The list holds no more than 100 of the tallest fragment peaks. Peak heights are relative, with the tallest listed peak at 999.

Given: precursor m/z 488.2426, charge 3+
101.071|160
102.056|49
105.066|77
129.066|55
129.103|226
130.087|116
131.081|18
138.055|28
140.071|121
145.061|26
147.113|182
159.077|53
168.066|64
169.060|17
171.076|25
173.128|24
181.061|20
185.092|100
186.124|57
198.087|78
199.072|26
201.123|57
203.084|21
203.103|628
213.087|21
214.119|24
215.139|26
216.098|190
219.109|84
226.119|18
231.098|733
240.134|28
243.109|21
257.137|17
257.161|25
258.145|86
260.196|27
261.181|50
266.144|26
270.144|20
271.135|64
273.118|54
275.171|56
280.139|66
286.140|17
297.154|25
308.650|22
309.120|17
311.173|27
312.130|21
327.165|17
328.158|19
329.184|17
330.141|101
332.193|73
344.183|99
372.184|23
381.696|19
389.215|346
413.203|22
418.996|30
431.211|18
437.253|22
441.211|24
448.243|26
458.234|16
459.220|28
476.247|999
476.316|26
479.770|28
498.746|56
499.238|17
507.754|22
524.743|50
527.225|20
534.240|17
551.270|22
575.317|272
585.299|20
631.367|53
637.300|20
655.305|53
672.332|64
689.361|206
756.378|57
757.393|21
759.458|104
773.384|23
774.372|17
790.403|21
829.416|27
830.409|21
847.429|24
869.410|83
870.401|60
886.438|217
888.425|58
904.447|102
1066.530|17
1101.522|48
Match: TEISQGGTNVSGGQK [near certain, 99%]
PTMs: none | Theoretical neutral mass: 1461.7059 Da | Intensity explained: 76% | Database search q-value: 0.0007 | Protein's organism: Clostridioides difficile | Measured neutral mass: 1461.706 Da
Marked peaks: [(101.07, "Q immonium"), (102.06, "E immonium"), (129.10, "y1-H2O"), (130.09, "y1-NH3"), (131.08, "internal GT-CO"), (145.06, "internal SG"), (147.11, "y1"), (159.08, "internal GT"), (173.13, "internal IS-CO"), (186.12, "internal NV-CO"), (198.09, "internal SQ-H2O"), (201.12, "internal IS"), (203.10, "a2"), (213.09, "b2-H2O"), (214.12, "internal NV"), (216.10, "internal SQ"), (231.10, "b2"), (243.11, "internal QGG"), (257.16, "y2-H2O"), (258.15, "y2-NH3"), (273.12, "internal SQG"), (275.17, "y2"), (311.17, "internal ISQ-H2O"), (329.18, "internal ISQ"), (330.14, "internal SQGG"), (332.19, "y3"), (344.18, "b3"), (372.18, "y4-NH3"), (389.22, "y4"), (413.20, "b4-H2O"), (431.21, "b4"), (458.23, "y5-H2O"), (459.22, "y5-NH3"), (476.25, "y5"), (507.75, "y11-H2O^2"), (551.27, "y12-H2O^2"), (575.32, "y6"), (655.31, "b7-H2O"), (672.33, "y7-NH3"), (689.36, "y7"), (773.38, "y8-NH3"), (774.37, "b8"), (790.40, "y8"), (829.42, "y9-H2O"), (830.41, "y9-NH3"), (847.43, "y9"), (870.40, "b9-H2O"), (886.44, "y10-H2O"), (904.45, "y10"), (1101.52, "y12-H2O")]

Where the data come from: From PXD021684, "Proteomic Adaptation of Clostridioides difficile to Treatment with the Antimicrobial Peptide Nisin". The sample originates from Clostridioides difficile 630. The study follows the proteome of Clostridioides difficile 630Δerm adapting to a sublethal dose of the antimicrobial peptide nisin. Cultures in three biological replicates were sampled before treatment and 90 and 180 min after nisin addition. Cytosolic and membrane-enriched fractions were analysed separately by gel-based LC-MS/MS. Sample details: strain: 630Δerm; genotype: wild type; material: cells; medium: brain heart infusion; treatment: none (control, before nisin); time: 0 min; extract: membrane fraction; method: Q Exactive, top10 DDA. The protease used was trypsin. Frag. method: HCD.